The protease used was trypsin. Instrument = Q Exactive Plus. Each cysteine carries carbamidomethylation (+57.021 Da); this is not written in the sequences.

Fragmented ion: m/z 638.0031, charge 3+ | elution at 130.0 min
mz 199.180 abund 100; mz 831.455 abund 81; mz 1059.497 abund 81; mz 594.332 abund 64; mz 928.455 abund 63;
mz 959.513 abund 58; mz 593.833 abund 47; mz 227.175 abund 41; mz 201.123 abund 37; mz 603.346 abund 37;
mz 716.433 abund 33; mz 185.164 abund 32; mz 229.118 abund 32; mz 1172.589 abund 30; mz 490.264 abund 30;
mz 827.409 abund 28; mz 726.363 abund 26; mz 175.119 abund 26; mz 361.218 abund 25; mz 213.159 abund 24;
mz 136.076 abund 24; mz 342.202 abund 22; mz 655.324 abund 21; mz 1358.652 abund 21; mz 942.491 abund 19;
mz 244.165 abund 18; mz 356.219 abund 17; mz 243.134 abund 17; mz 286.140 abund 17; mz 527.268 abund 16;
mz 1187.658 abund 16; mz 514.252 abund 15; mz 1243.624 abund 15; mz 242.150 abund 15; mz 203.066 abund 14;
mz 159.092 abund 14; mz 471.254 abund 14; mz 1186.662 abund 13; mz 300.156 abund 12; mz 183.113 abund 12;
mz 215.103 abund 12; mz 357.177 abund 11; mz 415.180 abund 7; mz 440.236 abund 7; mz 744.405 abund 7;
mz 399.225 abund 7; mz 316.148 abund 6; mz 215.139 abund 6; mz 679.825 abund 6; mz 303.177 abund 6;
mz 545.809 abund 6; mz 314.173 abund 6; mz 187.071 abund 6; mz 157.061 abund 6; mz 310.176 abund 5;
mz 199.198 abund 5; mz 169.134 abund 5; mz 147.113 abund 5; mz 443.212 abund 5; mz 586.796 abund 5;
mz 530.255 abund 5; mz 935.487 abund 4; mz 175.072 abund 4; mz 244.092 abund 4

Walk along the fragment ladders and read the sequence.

The precursor at m/z 638.0031 with charge 3+ has a neutral mass of 1910.987 Da.

Reading from the C-terminal end, the y series starts at water plus a proton (19.018):
y1 175.119: +156.101 = R
y2 303.177: +128.058 = Q
y3 440.236: +137.059 = H
y4 527.268: +87.032 = S
y5 655.324: +128.056 = Q
y6 726.363: +71.039 = A
y7 827.409: +101.046 = T
y8 928.455: +101.046 = T
y9 1059.497: +131.042 = M
y10 1172.589: +113.092 = L/I
y11 1243.624: +71.035 = A
y12 1358.652: +115.028 = D
Mass difference, last y ion to MH+: 553.34 = a stretch of undetermined residues

In the b series, reading runs from the N-terminus and begins at a proton (1.007):
b2 227.175: +226.168 = maybe L/I + L/I
b3 356.219: +129.044 = E

Joining the ladders at b 356.219 and y 1358.652: 198.13 = maybe V + V

What the steps support is [gap 226.168]E[gap 198.13]DALMTTAQSHQR; they leave the rest open. Read L as L or I.

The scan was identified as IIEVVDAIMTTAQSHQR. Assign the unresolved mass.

The gap of 226.168 is II, calculated 226.168.
The gap of 198.13 is VV, calculated 198.137.
Whole peptide: calculated 1910.988 Da, measured 1910.987.

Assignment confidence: near certain, 99%
Ion assignments: y1 175.119 | a2 199.180 | b2 227.175 | int(VDA) 286.140 | int(DAI) 300.156 | y2 303.177 | int(IEV) 342.202 | b3 356.219 | int(VDAI) 399.225 | y3 440.236 | int(EVVD) 443.212 | y4 527.268 | y9^2 530.255 | y10^2 586.796 | y5 655.324 | y12^2 679.825 | y6 726.363 | y7 827.409 | y8 928.455 | y9 1059.497 | y10 1172.589 | y11 1243.624 | y12 1358.652